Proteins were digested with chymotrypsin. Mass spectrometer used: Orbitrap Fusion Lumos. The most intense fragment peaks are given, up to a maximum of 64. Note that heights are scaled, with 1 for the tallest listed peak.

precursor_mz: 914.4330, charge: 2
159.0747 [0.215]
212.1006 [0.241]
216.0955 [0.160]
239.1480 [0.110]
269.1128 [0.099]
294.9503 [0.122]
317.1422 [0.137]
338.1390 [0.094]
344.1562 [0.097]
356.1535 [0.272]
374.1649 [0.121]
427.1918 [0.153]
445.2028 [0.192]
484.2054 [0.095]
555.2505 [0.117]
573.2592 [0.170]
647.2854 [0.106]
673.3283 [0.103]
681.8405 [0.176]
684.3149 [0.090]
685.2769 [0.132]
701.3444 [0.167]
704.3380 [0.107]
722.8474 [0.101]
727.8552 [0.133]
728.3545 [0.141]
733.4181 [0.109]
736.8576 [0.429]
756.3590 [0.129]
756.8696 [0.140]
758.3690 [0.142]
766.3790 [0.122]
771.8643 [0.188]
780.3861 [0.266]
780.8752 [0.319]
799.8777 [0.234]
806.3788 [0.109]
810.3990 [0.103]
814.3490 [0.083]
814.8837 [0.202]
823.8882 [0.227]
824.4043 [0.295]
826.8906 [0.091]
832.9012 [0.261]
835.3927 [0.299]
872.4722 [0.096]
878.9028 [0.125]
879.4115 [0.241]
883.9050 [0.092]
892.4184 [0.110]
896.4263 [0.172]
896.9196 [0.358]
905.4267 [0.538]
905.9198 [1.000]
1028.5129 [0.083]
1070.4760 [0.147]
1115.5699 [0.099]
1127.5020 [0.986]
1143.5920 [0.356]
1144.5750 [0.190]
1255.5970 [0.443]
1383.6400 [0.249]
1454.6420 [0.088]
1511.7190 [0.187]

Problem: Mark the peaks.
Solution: 159.07 is b2, 212.10 is b3-H2O, 216.10 is int(SQ), 269.11 is y2, 317.14 is b4, 338.14 is y3-H2O, 344.16 is int(SGAQ), 356.15 is b5-H2O, 374.16 is b5, 427.19 is b6-H2O, 445.20 is b6, 484.21 is y4, 555.25 is b7-H2O, 573.26 is b7, 684.31 is b8-NH3, 685.28 is y7, 701.34 is b8, 727.86 is y14++, 728.35 is b16-NH3++, 736.86 is b16++, 756.36 is y15++, 758.37 is b9, 771.86 is b17-NH3++, 780.39 is b17++, 799.88 is y16++, 814.88 is b18-H2O++, 823.89 is b18++, 826.89 is y17-NH3++, 835.39 is y17++, 878.90 is y18++, 879.41 is y18++ M+1, 905.43 is parent-H2O++, 905.92 is parent-NH3++, 1070.48 is y10, 1127.50 is y11, 1143.59 is b12, 1255.60 is y12, 1383.64 is y13, 1511.72 is y15

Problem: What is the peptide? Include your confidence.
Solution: ASASGAQKGRTQGGSQSSY
How sure: 0.99

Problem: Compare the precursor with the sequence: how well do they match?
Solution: The calculated value is m/z 914.4326, and the resulting error is +0.4 ppm.

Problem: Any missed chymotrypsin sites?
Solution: No.

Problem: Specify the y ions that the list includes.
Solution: y2, y4, y7, y10, y11, y12, y13, y14, y15, y16, y17 and y18.

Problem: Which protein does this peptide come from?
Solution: Semenogelin-2 (SEMG2, Q02383), residues 176 to 194.